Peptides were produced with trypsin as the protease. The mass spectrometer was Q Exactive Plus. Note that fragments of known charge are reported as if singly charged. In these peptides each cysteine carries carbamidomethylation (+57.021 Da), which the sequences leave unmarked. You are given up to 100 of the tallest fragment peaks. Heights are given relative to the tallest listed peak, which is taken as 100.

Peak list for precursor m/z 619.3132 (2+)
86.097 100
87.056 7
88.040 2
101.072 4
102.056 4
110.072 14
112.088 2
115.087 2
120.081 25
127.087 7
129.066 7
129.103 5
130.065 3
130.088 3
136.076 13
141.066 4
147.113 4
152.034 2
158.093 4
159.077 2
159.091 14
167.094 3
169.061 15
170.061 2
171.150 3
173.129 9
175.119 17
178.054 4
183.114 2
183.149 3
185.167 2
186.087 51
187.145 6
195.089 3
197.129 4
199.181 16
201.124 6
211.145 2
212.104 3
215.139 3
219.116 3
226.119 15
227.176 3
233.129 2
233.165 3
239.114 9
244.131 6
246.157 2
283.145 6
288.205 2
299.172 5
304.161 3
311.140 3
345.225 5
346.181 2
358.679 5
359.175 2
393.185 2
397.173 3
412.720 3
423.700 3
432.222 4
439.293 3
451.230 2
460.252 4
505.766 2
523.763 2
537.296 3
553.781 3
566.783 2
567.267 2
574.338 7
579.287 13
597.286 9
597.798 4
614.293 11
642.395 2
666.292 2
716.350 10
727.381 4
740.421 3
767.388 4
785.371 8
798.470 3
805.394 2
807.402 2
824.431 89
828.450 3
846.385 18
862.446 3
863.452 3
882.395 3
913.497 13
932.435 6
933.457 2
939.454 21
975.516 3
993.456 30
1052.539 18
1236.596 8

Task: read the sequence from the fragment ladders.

The neutral mass is 1236.612 Da for the 2+ precursor at m/z 619.3132.

The y ions, taken from the C-terminus, build up from water plus a proton (19.018):
y1 175.119: +156.101 = R
y2 304.161: +129.042 = E
y3 451.230: +147.069 = F
y4 614.293: +163.063 = Y
y5 727.381: +113.088 = L/I
y6 824.431: +97.050 = P
y7 939.454: +115.023 = D
y8 1052.539: +113.085 = L/I
From the final y ion to the full peptide (MH+): 185.08 = a gap that may be A + N, or G + Q (this step gives no order)

Series: b; read from: N-terminus; start: a proton (1.007):
b2 186.087: +185.080 = a gap that may be A + N, or G + Q (this step gives no order)
b3 299.172: +113.085 = L/I

The steps fix (185.080 Da)LDPLYFER, where a mass stands for residues that they leave open. Read L as L or I.

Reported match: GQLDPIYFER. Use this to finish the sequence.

- GQ: calculated 185.080, observed 185.080
The peptide's calculated mass is 1236.614 Da.

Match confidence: 99%
What each peak is:
86.097 → imm(L/I)
824.431 → y6
186.087 → b2
120.081 → imm(F)
939.454 → y7
1052.539 → y8
175.119 → y1
169.061 → b2-NH3
136.076 → imm(Y)
614.293 → y4
283.145 → int(YF-CO)
299.172 → b3
158.093 → a2
101.072 → imm(Q)
102.056 → imm(E)
727.381 → y5
183.149 → int(PI-CO)
412.720 → y6++
311.140 → int(YF)
397.173 → b4-NH3
304.161 → y2
112.088 → imm(R-NH3)
451.230 → y3
211.145 → int(PI)
807.402 → y6-NH3
88.040 → imm(D)